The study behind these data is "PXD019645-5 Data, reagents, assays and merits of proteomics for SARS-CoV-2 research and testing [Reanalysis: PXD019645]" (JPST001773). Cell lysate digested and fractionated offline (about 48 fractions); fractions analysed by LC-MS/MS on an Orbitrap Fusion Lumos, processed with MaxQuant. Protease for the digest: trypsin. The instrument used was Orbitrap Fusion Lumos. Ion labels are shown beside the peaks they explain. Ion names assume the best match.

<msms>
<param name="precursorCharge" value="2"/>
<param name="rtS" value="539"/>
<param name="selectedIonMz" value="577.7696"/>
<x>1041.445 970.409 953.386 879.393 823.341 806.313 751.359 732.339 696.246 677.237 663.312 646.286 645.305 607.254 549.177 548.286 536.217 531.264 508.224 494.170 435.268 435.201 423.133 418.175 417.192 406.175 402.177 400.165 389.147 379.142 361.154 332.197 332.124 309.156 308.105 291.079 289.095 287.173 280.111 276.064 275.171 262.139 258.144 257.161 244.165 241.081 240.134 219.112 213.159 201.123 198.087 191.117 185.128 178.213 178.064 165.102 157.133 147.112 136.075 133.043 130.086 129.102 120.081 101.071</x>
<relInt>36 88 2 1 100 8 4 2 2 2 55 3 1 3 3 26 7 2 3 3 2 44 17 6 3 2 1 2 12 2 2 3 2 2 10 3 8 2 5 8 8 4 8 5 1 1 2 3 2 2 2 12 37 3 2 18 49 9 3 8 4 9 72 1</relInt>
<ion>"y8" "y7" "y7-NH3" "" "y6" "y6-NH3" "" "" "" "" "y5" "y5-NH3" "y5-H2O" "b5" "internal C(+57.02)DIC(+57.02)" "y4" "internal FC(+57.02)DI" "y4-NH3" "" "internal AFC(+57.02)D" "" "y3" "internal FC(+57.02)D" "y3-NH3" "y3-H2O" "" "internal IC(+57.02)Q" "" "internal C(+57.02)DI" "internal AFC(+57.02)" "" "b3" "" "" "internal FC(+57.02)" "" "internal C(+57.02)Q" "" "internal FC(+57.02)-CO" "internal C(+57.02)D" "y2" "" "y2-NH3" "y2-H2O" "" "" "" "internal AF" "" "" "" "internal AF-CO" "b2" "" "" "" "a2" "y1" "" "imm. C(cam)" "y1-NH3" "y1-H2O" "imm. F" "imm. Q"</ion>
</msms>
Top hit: LAFC(+57.02)DIC(+57.02)QK - 0.99
Mods: carbamidomethylation on C4 and carbamidomethylation on C7
Formula: C49H79N13O15S2
Calculated mass: 1153.5260 Da
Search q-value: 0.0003
Residues the ladder does not order: none